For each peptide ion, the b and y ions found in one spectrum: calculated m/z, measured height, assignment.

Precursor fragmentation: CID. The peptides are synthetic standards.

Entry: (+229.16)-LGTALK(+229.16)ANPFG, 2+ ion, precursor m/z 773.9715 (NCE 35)
pico m/z 320.160, int. 3.0 y3
pico m/z 343.254, int. 4.0 b1
pico m/z 400.276, int. 3.0 b2
pico m/z 501.323, int. 3.0 b3
pico m/z 521.855, int. 17.0 b6 2+
pico m/z 557.373, int. 15.0 b7 2+
pico m/z 572.361, int. 5.0 b4
pico m/z 614.395, int. 100.0 b8 2+
pico m/z 662.921, int. 13.0 b9 2+
pico m/z 685.445, int. 6.0 b5
pico m/z 736.456, int. 32.0 b10 2+
pico m/z 862.498, int. 6.0 y6
pico m/z 975.582, int. 6.0 y7
pico m/z 1042.703, int. 4.0 b6
pico m/z 1046.620, int. 5.0 y8
pico m/z 1113.740, int. 5.0 b7
pico m/z 1147.667, int. 2.0 y9
pico m/z 1204.689, int. 12.0 y10
pico m/z 1227.782, int. 10.0 b8

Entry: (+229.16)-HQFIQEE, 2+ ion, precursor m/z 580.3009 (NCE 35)
pico m/z 277.103, int. 5.0 y2
pico m/z 367.229, int. 5.0 b1
pico m/z 378.224, int. 10.0 b4 2+
pico m/z 405.162, int. 9.0 y3
pico m/z 442.253, int. 45.0 b5 2+
pico m/z 495.288, int. 8.0 b2
pico m/z 506.774, int. 100.0 b6 2+
pico m/z 518.246, int. 6.0 y4
pico m/z 642.356, int. 16.0 b3
pico m/z 665.314, int. 3.0 y5
pico m/z 755.440, int. 51.0 b4
pico m/z 793.373, int. 2.0 y6
pico m/z 883.499, int. 33.0 b5

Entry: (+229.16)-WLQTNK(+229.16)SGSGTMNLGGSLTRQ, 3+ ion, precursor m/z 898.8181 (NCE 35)
pico m/z 404.225, int. 3.3 y3
pico m/z 416.250, int. 38.3 b1
pico m/z 517.309, int. 3.3 y4
pico m/z 529.334, int. 23.3 b2
pico m/z 604.341, int. 5.0 y5
pico m/z 615.374, int. 20.0 b6 2+
pico m/z 657.392, int. 21.7 b3
pico m/z 658.890, int. 23.3 b7 2+
pico m/z 661.363, int. 10.0 y6
pico m/z 687.401, int. 15.0 b8 2+
pico m/z 718.384, int. 38.3 y7
pico m/z 730.917, int. 28.3 b9 2+
pico m/z 758.440, int. 10.0 b4
pico m/z 759.427, int. 20.0 b10 2+
pico m/z 809.951, int. 28.3 b11 2+
pico m/z 831.468, int. 23.3 y8
pico m/z 872.483, int. 16.7 b5
pico m/z 875.472, int. 13.3 b12 2+
pico m/z 911.986, int. 16.7 y16 2+
pico m/z 932.493, int. 65.0 b13 2+
pico m/z 945.511, int. 21.7 y9
pico m/z 969.007, int. 15.0 y17 2+
pico m/z 989.035, int. 28.3 b14 2+
pico m/z 1017.546, int. 25.0 b15 2+
pico m/z 1019.531, int. 28.3 y18 2+
pico m/z 1046.057, int. 20.0 b16 2+
pico m/z 1076.552, int. 26.7 y10
pico m/z 1083.560, int. 31.7 y19 2+
pico m/z 1089.573, int. 28.3 b17 2+
pico m/z 1140.102, int. 100.0 y20 2+
pico m/z 1146.115, int. 11.7 b18 2+
pico m/z 1177.599, int. 8.3 y11
pico m/z 1196.638, int. 21.7 b19 2+
pico m/z 1229.741, int. 5.0 b6
pico m/z 1234.621, int. 31.7 y12
pico m/z 1274.689, int. 5.0 b20 2+
pico m/z 1316.773, int. 1.7 b7
pico m/z 1321.653, int. 10.0 y13
pico m/z 1378.674, int. 16.7 y14
pico m/z 1465.706, int. 16.7 y15

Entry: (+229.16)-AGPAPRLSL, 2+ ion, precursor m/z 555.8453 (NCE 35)
pico m/z 219.134, int. 7.0 y2
pico m/z 301.207, int. 31.0 b1
pico m/z 332.218, int. 1.0 y3
pico m/z 358.229, int. 23.0 b2
pico m/z 390.240, int. 72.0 b6 2+
pico m/z 446.782, int. 8.0 b7 2+
pico m/z 455.282, int. 12.0 b3
pico m/z 490.298, int. 41.0 b8 2+
pico m/z 526.319, int. 100.0 b4
pico m/z 585.372, int. 14.0 y5
pico m/z 623.371, int. 2.0 b5
pico m/z 656.409, int. 3.0 y6
pico m/z 753.462, int. 32.0 y7
pico m/z 779.473, int. 1.0 b6
pico m/z 810.483, int. 58.0 y8

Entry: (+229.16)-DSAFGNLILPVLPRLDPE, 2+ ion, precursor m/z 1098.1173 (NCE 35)
pico m/z 503.266, int. 1.0 b3
pico m/z 650.335, int. 1.0 b4
pico m/z 726.378, int. 1.0 y6
pico m/z 821.399, int. 2.0 b6
pico m/z 862.009, int. 1.0 b14 2+
pico m/z 918.551, int. 1.0 b15 2+
pico m/z 934.483, int. 4.0 b7
pico m/z 976.064, int. 100.0 b16 2+
pico m/z 1024.591, int. 1.0 b17 2+
pico m/z 1035.583, int. 7.0 y9
pico m/z 1047.567, int. 6.0 b8
pico m/z 1148.667, int. 3.0 y10
pico m/z 1160.651, int. 8.0 b9
pico m/z 1261.751, int. 1.0 y11
pico m/z 1356.772, int. 1.0 b11
pico m/z 1374.836, int. 2.0 y12
pico m/z 1469.857, int. 2.0 b12

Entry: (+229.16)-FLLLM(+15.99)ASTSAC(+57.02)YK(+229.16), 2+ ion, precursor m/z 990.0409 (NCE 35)
pico m/z 376.276, int. 2.0 y1
pico m/z 377.239, int. 2.0 b1
pico m/z 490.323, int. 3.0 b2
pico m/z 539.339, int. 1.0 y2
pico m/z 603.407, int. 5.0 b3
pico m/z 699.370, int. 2.0 y3
pico m/z 716.491, int. 4.0 b4
pico m/z 770.407, int. 2.0 y4
pico m/z 857.439, int. 3.0 y5
pico m/z 863.526, int. 2.0 b5
pico m/z 934.563, int. 3.0 b6
pico m/z 958.487, int. 100.0 y6
pico m/z 1045.519, int. 4.0 y7
pico m/z 1116.556, int. 4.0 y8
pico m/z 1209.675, int. 2.0 b9
pico m/z 1263.591, int. 2.0 y9
pico m/z 1376.675, int. 2.0 y10
pico m/z 1489.759, int. 1.0 y11

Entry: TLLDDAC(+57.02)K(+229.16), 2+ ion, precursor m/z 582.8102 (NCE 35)
pico m/z 215.139, int. 17.1 b2
pico m/z 328.223, int. 8.6 b3
pico m/z 361.689, int. 2.9 y4 2+
pico m/z 376.276, int. 40.0 y1
pico m/z 443.250, int. 11.4 b4
pico m/z 475.744, int. 100.0 y6 2+
pico m/z 532.286, int. 5.7 y7 2+
pico m/z 536.306, int. 77.1 y2
pico m/z 558.277, int. 14.3 b5
pico m/z 607.344, int. 25.7 y3
pico m/z 629.314, int. 17.1 b6
pico m/z 722.370, int. 28.6 y4
pico m/z 789.345, int. 11.4 b7
pico m/z 837.397, int. 60.0 y5
pico m/z 950.481, int. 22.9 y6

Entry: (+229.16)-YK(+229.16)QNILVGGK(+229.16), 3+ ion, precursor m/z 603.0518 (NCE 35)
pico m/z 376.276, int. 4.0 y1
pico m/z 393.234, int. 2.0 b1
pico m/z 433.297, int. 9.0 y2
pico m/z 439.779, int. 6.0 b3 2+
pico m/z 490.319, int. 56.0 y3
pico m/z 496.800, int. 45.0 b4 2+
pico m/z 553.342, int. 100.0 b5 2+
pico m/z 589.387, int. 41.0 y4
pico m/z 609.884, int. 43.0 b6 2+
pico m/z 659.418, int. 38.0 b7 2+
pico m/z 687.929, int. 8.0 b8 2+
pico m/z 702.471, int. 31.0 y5
pico m/z 707.961, int. 4.0 y9 2+
pico m/z 716.440, int. 3.0 b9 2+
pico m/z 750.491, int. 1.0 b2
pico m/z 815.555, int. 4.0 y6
pico m/z 929.598, int. 2.0 y7
pico m/z 992.593, int. 1.0 b4

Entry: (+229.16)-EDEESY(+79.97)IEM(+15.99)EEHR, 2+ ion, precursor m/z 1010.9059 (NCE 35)
pico m/z 312.178, int. 25.0 y2
pico m/z 359.213, int. 15.0 b1
pico m/z 423.674, int. 4.0 y6 2+
pico m/z 441.220, int. 19.0 y3
pico m/z 474.240, int. 100.0 b2
pico m/z 480.216, int. 1.0 y7 2+
pico m/z 570.263, int. 13.0 y4
pico m/z 603.282, int. 33.0 b3
pico m/z 645.247, int. 1.0 y9 2+
pico m/z 709.768, int. 3.0 y10 2+
pico m/z 717.298, int. 22.0 y5
pico m/z 732.325, int. 45.0 b4
pico m/z 774.290, int. 3.0 y11 2+
pico m/z 819.357, int. 12.0 b5
pico m/z 831.803, int. 3.0 y12 2+
pico m/z 846.341, int. 16.0 y6
pico m/z 923.850, int. 12.0 b12 2+
pico m/z 959.425, int. 18.0 y7
pico m/z 1062.387, int. 12.0 b6
pico m/z 1175.471, int. 25.0 b7
pico m/z 1202.455, int. 4.0 y8
pico m/z 1289.487, int. 23.0 y9
pico m/z 1304.513, int. 43.0 b8
pico m/z 1418.529, int. 7.0 y10
pico m/z 1451.549, int. 9.0 b9
pico m/z 1547.572, int. 33.0 y11
pico m/z 1580.591, int. 16.0 b10
pico m/z 1662.599, int. 7.0 y12
pico m/z 1709.634, int. 24.0 b11
pico m/z 1846.693, int. 15.0 b12

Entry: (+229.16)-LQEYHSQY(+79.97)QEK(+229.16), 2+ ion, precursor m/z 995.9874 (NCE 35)
pico m/z 343.254, int. 15.0 b1
pico m/z 376.276, int. 31.0 y1
pico m/z 471.313, int. 31.0 b2
pico m/z 502.736, int. 1.0 y5 2+
pico m/z 505.318, int. 11.0 y2
pico m/z 558.288, int. 1.0 b7 2+
pico m/z 600.355, int. 66.0 b3
pico m/z 614.782, int. 2.0 y7 2+
pico m/z 633.377, int. 15.0 y3
pico m/z 696.313, int. 4.0 y8 2+
pico m/z 743.832, int. 4.0 b9 2+
pico m/z 760.835, int. 3.0 y9 2+
pico m/z 763.419, int. 67.0 b4
pico m/z 808.353, int. 6.0 b10 2+
pico m/z 824.864, int. 4.0 y10 2+
pico m/z 876.407, int. 21.0 y4
pico m/z 900.478, int. 85.0 b5
pico m/z 987.510, int. 100.0 b6
pico m/z 1004.465, int. 3.0 y5
pico m/z 1091.497, int. 74.0 y6
pico m/z 1115.568, int. 17.0 b7
pico m/z 1228.556, int. 53.0 y7
pico m/z 1358.598, int. 8.0 b8
pico m/z 1391.619, int. 42.0 y8
pico m/z 1486.656, int. 9.0 b9
pico m/z 1520.662, int. 6.0 y9
pico m/z 1615.699, int. 25.0 b10